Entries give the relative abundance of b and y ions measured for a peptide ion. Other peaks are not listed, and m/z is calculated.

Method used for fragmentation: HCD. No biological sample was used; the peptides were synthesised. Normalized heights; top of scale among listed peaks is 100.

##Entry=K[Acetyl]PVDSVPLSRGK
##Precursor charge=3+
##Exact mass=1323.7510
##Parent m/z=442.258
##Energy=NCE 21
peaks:
m/z: 329.21; ab: 100.00; ion: y6^2
m/z: 657.40; ab: 41.99; ion: y6
m/z: 569.29; ab: 31.01; ion: b5
m/z: 668.36; ab: 18.01; ion: b6
m/z: 577.83; ab: 12.00; ion: y11^2
m/z: 447.27; ab: 9.00; ion: y4
m/z: 560.35; ab: 7.00; ion: y5
m/z: 529.30; ab: 5.00; ion: y10^2
m/z: 482.26; ab: 4.00; ion: b4
m/z: 383.21; ab: 3.00; ion: b7^2
m/z: 367.23; ab: 2.00; ion: b3
m/z: 422.26; ab: 2.00; ion: y8^2
m/z: 268.17; ab: 1.00; ion: b2
m/z: 334.68; ab: 1.00; ion: b6^2
m/z: 479.77; ab: 1.00; ion: y9^2

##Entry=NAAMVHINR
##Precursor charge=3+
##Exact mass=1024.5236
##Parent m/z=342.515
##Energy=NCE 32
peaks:
m/z: 402.25; ab: 100.00; ion: y3
m/z: 270.16; ab: 83.98; ion: y4^2
m/z: 175.12; ab: 77.98; ion: y1
m/z: 539.30; ab: 75.98; ion: y4
m/z: 289.16; ab: 47.00; ion: y2
m/z: 638.37; ab: 32.01; ion: y5
m/z: 319.69; ab: 18.99; ion: y5^2
m/z: 385.21; ab: 18.01; ion: y6^2
m/z: 769.41; ab: 7.00; ion: y6
m/z: 186.09; ab: 5.00; ion: b2
m/z: 420.73; ab: 4.00; ion: y7^2

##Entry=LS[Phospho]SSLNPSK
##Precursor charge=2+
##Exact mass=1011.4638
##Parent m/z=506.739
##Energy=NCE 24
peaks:
m/z: 732.39; ab: 100.00; ion: y7
m/z: 331.20; ab: 85.99; ion: y3
m/z: 899.39; ab: 56.01; ion: y8
m/z: 281.09; ab: 40.99; ion: b2
m/z: 445.24; ab: 38.99; ion: y4
m/z: 645.36; ab: 35.01; ion: y6
m/z: 558.32; ab: 25.00; ion: y5
m/z: 147.11; ab: 15.00; ion: y1
m/z: 682.28; ab: 7.00; ion: b6
m/z: 234.14; ab: 6.00; ion: y2
m/z: 366.70; ab: 5.00; ion: y7^2

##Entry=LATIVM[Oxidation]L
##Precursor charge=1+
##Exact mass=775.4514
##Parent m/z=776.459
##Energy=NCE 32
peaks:
m/z: 286.18; ab: 100.00; ion: b3
m/z: 279.14; ab: 97.02; ion: y2
m/z: 378.21; ab: 87.01; ion: y3
m/z: 399.26; ab: 45.00; ion: b4
m/z: 498.33; ab: 20.00; ion: b5
m/z: 185.13; ab: 18.01; ion: b2
m/z: 645.36; ab: 10.00; ion: b6
m/z: 491.29; ab: 7.00; ion: y4
m/z: 592.34; ab: 7.00; ion: y5

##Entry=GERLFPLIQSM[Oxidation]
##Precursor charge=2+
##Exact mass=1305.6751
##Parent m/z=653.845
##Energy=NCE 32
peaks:
m/z: 253.09; ab: 100.00; ion: y2
m/z: 926.55; ab: 77.00; ion: b8
m/z: 813.46; ab: 68.99; ion: b7
m/z: 166.05; ab: 60.01; ion: y1
m/z: 1054.60; ab: 58.01; ion: b9
m/z: 603.32; ab: 54.98; ion: b5
m/z: 381.14; ab: 20.00; ion: y3
m/z: 704.36; ab: 18.99; ion: y6
m/z: 350.69; ab: 11.00; ion: b6^2
m/z: 343.17; ab: 10.00; ion: b3
m/z: 456.26; ab: 10.00; ion: b4
m/z: 1141.64; ab: 10.00; ion: b10
m/z: 407.23; ab: 7.00; ion: b7^2
m/z: 494.23; ab: 6.00; ion: y4
m/z: 463.78; ab: 4.00; ion: b8^2
m/z: 700.38; ab: 4.00; ion: b6
m/z: 571.32; ab: 2.00; ion: b10^2
m/z: 527.81; ab: 1.00; ion: b9^2

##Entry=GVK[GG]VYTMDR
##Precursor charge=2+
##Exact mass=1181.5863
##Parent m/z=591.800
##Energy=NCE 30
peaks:
m/z: 685.30; ab: 100.00; ion: y5
m/z: 784.37; ab: 100.00; ion: y6
m/z: 513.76; ab: 58.01; ion: y7^2
m/z: 399.24; ab: 36.01; ion: b3
m/z: 1026.50; ab: 32.01; ion: y7
m/z: 522.23; ab: 25.00; ion: y4
m/z: 175.12; ab: 12.00; ion: y1
m/z: 498.30; ab: 11.00; ion: b4
m/z: 421.19; ab: 8.00; ion: y3
m/z: 563.29; ab: 8.00; ion: y8^2
m/z: 157.10; ab: 6.00; ion: b2
m/z: 290.15; ab: 4.00; ion: y2
m/z: 504.74; ab: 2.00; ion: b8^2
m/z: 1008.48; ab: 2.00; ion: b8

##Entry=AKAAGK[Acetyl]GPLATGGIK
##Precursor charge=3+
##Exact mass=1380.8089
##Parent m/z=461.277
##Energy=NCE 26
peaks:
m/z: 546.32; ab: 100.00; ion: y6
m/z: 626.36; ab: 58.98; ion: b7
m/z: 378.73; ab: 50.00; ion: y8^2
m/z: 475.29; ab: 37.01; ion: y5
m/z: 756.46; ab: 36.01; ion: y8
m/z: 659.41; ab: 35.01; ion: y7
m/z: 813.48; ab: 35.01; ion: y9
m/z: 569.34; ab: 15.00; ion: b6
m/z: 313.68; ab: 14.00; ion: b7^2
m/z: 374.24; ab: 13.00; ion: y4
m/z: 362.21; ab: 12.00; ion: b8^2
m/z: 200.14; ab: 10.00; ion: b2
m/z: 407.25; ab: 10.00; ion: y9^2
m/z: 285.17; ab: 7.00; ion: b6^2
m/z: 836.50; ab: 7.00; ion: b9
m/z: 271.18; ab: 6.00; ion: b3
m/z: 342.21; ab: 6.00; ion: b4
m/z: 399.24; ab: 5.00; ion: b5
m/z: 418.75; ab: 5.00; ion: b9^2
m/z: 147.11; ab: 4.00; ion: y1
m/z: 492.30; ab: 4.00; ion: y10^2
m/z: 520.81; ab: 3.00; ion: y11^2
m/z: 556.33; ab: 3.00; ion: y12^2
m/z: 591.85; ab: 3.00; ion: y13^2
m/z: 655.89; ab: 3.00; ion: y14^2
m/z: 238.15; ab: 2.00; ion: y5^2
m/z: 260.20; ab: 2.00; ion: y2
m/z: 317.22; ab: 2.00; ion: y3
m/z: 723.41; ab: 2.00; ion: b8
m/z: 907.54; ab: 2.00; ion: b10

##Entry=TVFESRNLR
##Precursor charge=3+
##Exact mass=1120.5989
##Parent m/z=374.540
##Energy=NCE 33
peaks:
m/z: 461.25; ab: 100.00; ion: y7^2
m/z: 323.19; ab: 35.01; ion: y5^2
m/z: 510.78; ab: 20.00; ion: y8^2
m/z: 175.12; ab: 18.01; ion: y1
m/z: 387.71; ab: 8.00; ion: y6^2
m/z: 201.12; ab: 6.00; ion: b2
m/z: 288.20; ab: 2.00; ion: y2
m/z: 402.25; ab: 2.00; ion: y3
m/z: 720.37; ab: 2.00; ion: b6

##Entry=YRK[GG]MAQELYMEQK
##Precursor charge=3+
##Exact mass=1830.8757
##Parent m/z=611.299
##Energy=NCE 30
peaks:
m/z: 698.32; ab: 100.00; ion: y5
m/z: 811.40; ab: 52.00; ion: y6
m/z: 535.25; ab: 49.00; ion: y4
m/z: 940.44; ab: 38.99; ion: y7
m/z: 511.25; ab: 29.00; ion: b7^2
m/z: 764.39; ab: 23.00; ion: b5
m/z: 1021.49; ab: 22.00; ion: b7
m/z: 275.17; ab: 21.00; ion: y2
m/z: 446.73; ab: 18.99; ion: b6^2
m/z: 382.70; ab: 18.01; ion: b5^2
m/z: 404.21; ab: 17.00; ion: y3
m/z: 693.35; ab: 17.00; ion: b4
m/z: 892.45; ab: 17.00; ion: b6
m/z: 147.11; ab: 15.00; ion: y1
m/z: 567.79; ab: 14.00; ion: b8^2
m/z: 562.31; ab: 8.00; ion: b3
m/z: 649.32; ab: 7.00; ion: b9^2
m/z: 1068.50; ab: 7.00; ion: y8
m/z: 320.17; ab: 6.00; ion: b2
m/z: 349.66; ab: 6.00; ion: y5^2
m/z: 406.20; ab: 6.00; ion: y6^2
m/z: 1134.57; ab: 6.00; ion: b8
m/z: 347.18; ab: 5.00; ion: b4^2
m/z: 1139.54; ab: 5.00; ion: y9
m/z: 779.36; ab: 4.00; ion: b11^2
m/z: 281.66; ab: 2.00; ion: b3^2
m/z: 714.84; ab: 2.00; ion: b10^2
m/z: 834.91; ab: 2.00; ion: y12^2
m/z: 1297.64; ab: 2.00; ion: b9